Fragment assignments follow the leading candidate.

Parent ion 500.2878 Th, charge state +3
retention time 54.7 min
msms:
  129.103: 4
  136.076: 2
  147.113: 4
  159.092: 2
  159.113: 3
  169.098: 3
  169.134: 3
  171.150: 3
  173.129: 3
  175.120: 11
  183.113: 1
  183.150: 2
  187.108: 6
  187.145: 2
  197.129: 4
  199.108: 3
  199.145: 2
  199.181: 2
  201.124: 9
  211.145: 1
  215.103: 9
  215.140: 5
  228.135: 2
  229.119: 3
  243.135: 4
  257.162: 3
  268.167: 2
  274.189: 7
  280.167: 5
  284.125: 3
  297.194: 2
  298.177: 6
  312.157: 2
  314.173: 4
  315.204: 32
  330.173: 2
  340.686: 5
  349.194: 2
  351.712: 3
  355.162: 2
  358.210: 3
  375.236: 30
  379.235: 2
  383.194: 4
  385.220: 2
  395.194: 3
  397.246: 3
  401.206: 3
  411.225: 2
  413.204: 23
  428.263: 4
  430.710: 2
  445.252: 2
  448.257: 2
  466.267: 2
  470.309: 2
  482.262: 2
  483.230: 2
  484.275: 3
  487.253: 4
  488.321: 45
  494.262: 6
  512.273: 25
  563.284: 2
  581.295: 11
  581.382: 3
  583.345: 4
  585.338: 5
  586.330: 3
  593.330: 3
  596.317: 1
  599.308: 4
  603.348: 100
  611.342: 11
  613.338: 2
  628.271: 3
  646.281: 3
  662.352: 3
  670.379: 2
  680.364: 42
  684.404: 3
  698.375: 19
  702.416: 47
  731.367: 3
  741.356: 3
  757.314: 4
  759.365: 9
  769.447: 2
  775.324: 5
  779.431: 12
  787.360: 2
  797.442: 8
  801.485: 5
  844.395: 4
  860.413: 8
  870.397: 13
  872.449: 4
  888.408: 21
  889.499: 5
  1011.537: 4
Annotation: 175.120 is y1 +R; 274.189 is y2 +V; 375.236 is y3 +T; 488.321 is y4 +L; 603.348 is y5 +D; 702.416 is y6 +V; 351.712 is y6++; 801.485 is y7 +V; 197.129 is b2 +VP; 298.177 is b3 +T; 397.246 is b4 +V; 512.273 is b5 +D; 611.342 is b6 +V; 698.375 is b7 +S; 797.442 is b8 +V; 1011.537 is b10 +VD; 257.162 is y2-NH3; 358.210 is y3-NH3; 470.309 is y4-H2O; 585.338 is y5-H2O; 684.404 is y6-H2O; 280.167 is b3-H2O; 379.235 is b4-H2O; 494.262 is b5-H2O; 593.330 is b6-H2O; 680.364 is b7-H2O; 779.431 is b8-H2O; 169.134 is a2; 484.275 is a5; 583.345 is a6; 670.379 is a7; 769.447 is a8; 159.113 is VS-CO internal; 169.098 is VS-H2O internal; 171.150 is VV-CO internal; 173.129 is TV-CO internal; 183.113 is TV-H2O internal; 187.108 is VS internal; 187.145 is LT-CO internal; 199.108 is PT internal; 199.145 is VV internal; 201.124 is TV internal; 215.103 is VD internal; 215.140 is LT internal; 229.119 is DL internal; 314.173 is VDV internal; 401.206 is VDVS internal; 413.204 is PTVD internal; 599.308 is PTVDVS internal
Putative peptide: VPTVDVSVVDLTVR
Assignment confidence: near certain
Calculated mass: 1497.8403 Da
Mass error: +0.9 ppm
Explained intensity: 70%
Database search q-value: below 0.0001
Order taken from the database: V1-P2

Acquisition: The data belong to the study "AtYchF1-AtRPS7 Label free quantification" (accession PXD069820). Sample origin: Arabidopsis thaliana. Sample conditions: material: whole seedlings; time: 11 days old. Peptides were generated by digestion with trypsin. The spectra come from Orbitrap Fusion Lumos, and fragmentation was by HCD.